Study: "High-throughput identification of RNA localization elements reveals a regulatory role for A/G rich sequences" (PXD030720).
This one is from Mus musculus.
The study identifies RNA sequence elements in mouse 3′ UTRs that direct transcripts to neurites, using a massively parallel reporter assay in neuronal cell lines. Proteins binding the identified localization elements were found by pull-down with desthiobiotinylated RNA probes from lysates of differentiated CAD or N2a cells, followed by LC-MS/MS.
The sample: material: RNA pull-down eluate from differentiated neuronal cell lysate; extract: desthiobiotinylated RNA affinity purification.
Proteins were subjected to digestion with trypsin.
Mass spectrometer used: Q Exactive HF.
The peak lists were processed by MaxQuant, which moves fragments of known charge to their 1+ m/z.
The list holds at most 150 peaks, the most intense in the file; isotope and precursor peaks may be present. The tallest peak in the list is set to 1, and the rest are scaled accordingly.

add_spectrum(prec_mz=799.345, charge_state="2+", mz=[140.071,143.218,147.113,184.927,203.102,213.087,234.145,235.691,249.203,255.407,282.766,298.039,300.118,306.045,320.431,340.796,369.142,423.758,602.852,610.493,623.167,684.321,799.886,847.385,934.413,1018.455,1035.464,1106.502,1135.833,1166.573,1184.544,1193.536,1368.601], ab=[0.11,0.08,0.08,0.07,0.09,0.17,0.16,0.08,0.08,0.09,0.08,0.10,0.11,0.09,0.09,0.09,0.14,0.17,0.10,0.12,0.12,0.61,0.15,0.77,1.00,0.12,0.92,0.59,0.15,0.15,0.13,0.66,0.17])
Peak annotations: 147.113: y1, 234.145: y2, 684.321: y6, 847.385: y7, 934.413: y8, 1035.464: y9, 1106.502: y10, 1193.536: y11, 213.087: b2-H2O, 300.118: b3-H2O, 203.102: a2
First choice: ETSSSATSYSSEFSK, 99%
PTMs: none | Elemental formula: C66H100N16O30 | Cleavages seen: 8 of 14 | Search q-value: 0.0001 | Observed mass: 1596.675 Da | Residues the ladder does not order: E1-S4, S10-F13